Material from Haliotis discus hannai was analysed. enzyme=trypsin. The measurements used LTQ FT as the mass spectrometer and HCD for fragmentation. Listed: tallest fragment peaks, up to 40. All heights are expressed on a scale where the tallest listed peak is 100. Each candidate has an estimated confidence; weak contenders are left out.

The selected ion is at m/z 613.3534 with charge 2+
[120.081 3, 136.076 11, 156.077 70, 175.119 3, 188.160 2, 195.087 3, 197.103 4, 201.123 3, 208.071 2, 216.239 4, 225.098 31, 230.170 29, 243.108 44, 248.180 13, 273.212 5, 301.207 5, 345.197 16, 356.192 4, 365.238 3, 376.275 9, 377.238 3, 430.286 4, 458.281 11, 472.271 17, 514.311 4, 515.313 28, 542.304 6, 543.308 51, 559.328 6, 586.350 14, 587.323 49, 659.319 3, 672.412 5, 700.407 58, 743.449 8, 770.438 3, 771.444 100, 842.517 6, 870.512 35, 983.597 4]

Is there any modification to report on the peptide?
Yes. What should be reported: a TMT 6/10/11-plex tag on the N-terminus.

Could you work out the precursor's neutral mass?
(m/z − 1.00728) × 2 = 1224.692 Da.

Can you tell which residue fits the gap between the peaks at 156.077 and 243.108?
Subtraction gives 87.031, which matches the residue mass of serine (S) (87.032).

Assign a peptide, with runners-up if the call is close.
(+229.16)-DLELAVISH (confidence 99%)

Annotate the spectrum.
{"156.077": "y1", "201.123": "int. IS", "225.098": "y2-H2O", "230.170": "cleaved tag", "243.108": "y2", "345.197": "b1", "356.192": "y3", "430.286": "a2", "458.281": "b2", "559.328": "a3", "587.323": "b3", "672.412": "a4", "700.407": "b4", "743.449": "a5", "771.444": "b5", "842.517": "a6", "870.512": "b6", "983.597": "b7"}

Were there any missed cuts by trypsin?
Zero missed sites.

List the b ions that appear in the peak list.
b1, b2, b3, b4, b5, b6 and b7.

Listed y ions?
y1, y2 and y3.

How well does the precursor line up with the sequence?
That is an error of +0.5 ppm, since the calculated m/z is 613.3531.